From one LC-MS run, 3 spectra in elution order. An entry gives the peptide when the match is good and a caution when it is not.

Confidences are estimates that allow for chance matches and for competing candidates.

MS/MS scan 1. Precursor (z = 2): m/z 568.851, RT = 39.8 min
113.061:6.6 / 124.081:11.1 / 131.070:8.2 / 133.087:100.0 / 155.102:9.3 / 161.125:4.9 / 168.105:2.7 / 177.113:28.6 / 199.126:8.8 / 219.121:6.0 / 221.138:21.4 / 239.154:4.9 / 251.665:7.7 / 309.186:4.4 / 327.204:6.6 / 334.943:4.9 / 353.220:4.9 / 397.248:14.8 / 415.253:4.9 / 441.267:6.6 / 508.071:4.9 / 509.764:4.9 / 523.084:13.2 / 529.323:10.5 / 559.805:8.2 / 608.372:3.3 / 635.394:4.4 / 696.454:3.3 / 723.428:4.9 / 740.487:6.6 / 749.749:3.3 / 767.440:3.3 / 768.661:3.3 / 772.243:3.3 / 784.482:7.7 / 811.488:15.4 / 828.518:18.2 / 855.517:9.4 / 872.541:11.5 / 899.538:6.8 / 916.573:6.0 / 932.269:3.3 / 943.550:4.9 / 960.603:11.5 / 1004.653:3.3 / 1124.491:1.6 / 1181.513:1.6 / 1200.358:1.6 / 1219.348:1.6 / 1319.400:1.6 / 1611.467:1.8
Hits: none found

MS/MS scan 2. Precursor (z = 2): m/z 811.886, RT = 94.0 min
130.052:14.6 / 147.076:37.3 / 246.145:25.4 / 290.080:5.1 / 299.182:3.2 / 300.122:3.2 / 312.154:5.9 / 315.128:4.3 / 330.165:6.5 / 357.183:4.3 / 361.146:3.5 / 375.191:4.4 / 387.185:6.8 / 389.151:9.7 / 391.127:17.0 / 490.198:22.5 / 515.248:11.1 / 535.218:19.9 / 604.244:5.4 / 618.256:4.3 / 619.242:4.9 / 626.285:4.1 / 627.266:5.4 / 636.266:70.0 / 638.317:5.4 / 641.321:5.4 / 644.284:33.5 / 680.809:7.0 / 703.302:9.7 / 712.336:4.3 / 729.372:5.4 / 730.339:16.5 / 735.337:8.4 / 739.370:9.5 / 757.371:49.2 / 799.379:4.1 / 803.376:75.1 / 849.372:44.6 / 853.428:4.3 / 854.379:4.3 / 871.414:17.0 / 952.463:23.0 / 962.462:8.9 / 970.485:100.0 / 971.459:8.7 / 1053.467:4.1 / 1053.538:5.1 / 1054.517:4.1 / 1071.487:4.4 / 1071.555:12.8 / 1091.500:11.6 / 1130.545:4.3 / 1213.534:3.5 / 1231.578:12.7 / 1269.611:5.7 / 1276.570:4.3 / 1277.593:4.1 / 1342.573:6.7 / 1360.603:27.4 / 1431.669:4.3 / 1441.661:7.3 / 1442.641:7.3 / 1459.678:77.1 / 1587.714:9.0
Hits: none found

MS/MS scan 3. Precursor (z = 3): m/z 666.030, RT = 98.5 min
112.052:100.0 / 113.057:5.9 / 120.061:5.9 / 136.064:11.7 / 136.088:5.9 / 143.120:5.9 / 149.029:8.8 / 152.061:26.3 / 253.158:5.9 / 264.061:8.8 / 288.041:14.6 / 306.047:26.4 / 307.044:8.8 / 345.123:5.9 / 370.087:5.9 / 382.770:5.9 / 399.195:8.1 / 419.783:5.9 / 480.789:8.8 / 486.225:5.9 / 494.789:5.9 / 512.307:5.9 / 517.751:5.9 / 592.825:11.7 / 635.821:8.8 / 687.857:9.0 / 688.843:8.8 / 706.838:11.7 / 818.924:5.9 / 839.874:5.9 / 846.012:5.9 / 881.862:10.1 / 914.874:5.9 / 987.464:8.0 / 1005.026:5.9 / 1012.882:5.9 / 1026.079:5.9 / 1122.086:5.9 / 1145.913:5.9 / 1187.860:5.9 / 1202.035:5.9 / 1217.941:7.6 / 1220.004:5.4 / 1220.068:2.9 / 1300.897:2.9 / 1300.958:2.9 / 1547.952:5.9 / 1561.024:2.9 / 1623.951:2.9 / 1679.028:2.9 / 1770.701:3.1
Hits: unknown

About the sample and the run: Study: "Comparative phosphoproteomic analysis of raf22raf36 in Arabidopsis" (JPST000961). The sample was taken from Arabidopsis thaliana. Cleaved with trypsin. Mass spectrometer: TripleTOF 5600.